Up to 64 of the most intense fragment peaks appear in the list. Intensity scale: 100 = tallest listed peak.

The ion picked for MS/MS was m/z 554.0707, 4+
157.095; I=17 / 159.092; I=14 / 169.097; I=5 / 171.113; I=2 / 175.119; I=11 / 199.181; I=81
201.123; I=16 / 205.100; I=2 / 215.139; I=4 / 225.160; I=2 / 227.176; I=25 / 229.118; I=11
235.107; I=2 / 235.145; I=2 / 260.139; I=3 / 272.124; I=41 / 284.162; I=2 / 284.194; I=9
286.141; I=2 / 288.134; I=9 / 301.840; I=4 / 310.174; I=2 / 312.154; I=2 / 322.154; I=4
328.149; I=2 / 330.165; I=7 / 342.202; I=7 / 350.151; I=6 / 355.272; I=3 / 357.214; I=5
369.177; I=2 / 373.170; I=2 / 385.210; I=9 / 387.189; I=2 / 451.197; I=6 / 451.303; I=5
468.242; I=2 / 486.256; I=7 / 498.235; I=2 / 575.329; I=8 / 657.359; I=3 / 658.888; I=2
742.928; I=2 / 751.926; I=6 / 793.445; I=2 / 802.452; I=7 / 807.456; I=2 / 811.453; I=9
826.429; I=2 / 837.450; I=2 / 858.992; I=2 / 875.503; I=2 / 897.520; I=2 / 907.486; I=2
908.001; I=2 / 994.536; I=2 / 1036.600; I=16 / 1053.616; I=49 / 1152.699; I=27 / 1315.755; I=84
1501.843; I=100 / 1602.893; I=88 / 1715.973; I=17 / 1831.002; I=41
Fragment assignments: {"int(GV)": 157.10, "immonium W": 159.09, "int(LG)": 171.11, "y1": 175.12, "a2": 199.18, "int(DL-CO)": 201.12, "int(LT)": 215.14, "b2": 227.18, "int(DL)": 229.12, "int(TW-CO)": 260.14, "int(GVD)": 272.12, "b3": 284.19, "int(TW)": 288.13, "int(DLT-H2O)": 312.15, "int(WY-CO)": 322.15, "int(DLT)": 330.17, "int(WY)": 350.15, "int(LGVD)": 385.21, "int(TWY)": 451.20, "y5": 575.33, "y7-NH3": 811.45, "y15-NH3^2": 907.49, "y9-NH3": 1036.60, "y10": 1152.70, "y11": 1315.76, "y12": 1501.84, "y13": 1602.89, "y14": 1715.97, "y15": 1831.00}
Ranked matches:
1) LLGVDLTWYVPKPRPGVFR, probability 0.99
PTMs: none
Calculated monoisotopic mass: 2212.2521 Da
Mass error: +0.7 ppm
Matched intensity: 82%
Observed mass: 2212.254 Da

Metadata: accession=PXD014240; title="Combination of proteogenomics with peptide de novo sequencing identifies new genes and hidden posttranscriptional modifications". In terms of species, the sample is from Sordaria macrospora. Digestion was done with trypsin.